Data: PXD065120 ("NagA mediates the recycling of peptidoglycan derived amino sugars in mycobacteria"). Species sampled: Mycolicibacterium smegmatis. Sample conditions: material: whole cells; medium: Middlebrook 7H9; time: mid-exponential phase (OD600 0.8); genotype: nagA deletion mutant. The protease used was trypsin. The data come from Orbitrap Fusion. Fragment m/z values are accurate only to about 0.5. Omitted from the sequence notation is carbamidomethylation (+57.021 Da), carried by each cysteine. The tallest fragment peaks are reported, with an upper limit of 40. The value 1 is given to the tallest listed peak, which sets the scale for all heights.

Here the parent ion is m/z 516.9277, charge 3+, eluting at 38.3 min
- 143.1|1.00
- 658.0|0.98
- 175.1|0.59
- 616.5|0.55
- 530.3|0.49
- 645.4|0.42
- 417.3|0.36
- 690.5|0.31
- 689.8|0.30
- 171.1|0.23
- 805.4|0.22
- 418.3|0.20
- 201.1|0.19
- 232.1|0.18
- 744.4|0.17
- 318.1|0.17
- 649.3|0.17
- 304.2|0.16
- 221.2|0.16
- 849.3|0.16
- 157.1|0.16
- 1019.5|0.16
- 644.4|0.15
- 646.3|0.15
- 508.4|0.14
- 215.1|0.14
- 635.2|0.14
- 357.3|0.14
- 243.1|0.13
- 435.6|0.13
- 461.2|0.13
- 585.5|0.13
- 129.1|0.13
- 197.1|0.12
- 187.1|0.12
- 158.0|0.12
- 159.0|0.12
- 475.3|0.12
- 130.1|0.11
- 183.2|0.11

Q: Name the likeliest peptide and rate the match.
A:
#1 GLM[Oxidation]SREDVDIIER	99%

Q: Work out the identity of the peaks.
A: 143.1 -> a2; 157.1 -> y1-H2O; 171.1 -> b2; 175.1 -> y1; 304.2 -> y2; 318.1 -> b3; 417.3 -> y3; 530.3 -> y4; 616.5 -> y10^2; 645.4 -> y5; 646.3 -> y5 13C; 689.8 -> y11^2; 744.4 -> y6; 805.4 -> b7; 1019.5 -> b9

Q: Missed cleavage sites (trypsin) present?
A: 1 missed, following R5.

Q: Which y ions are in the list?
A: y1, y2, y3, y4, y5, y6, y10 and y11.

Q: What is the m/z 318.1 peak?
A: The peak at m/z 318.1 comes from b3, that is, the first 3 residues (GLM), charge 1+.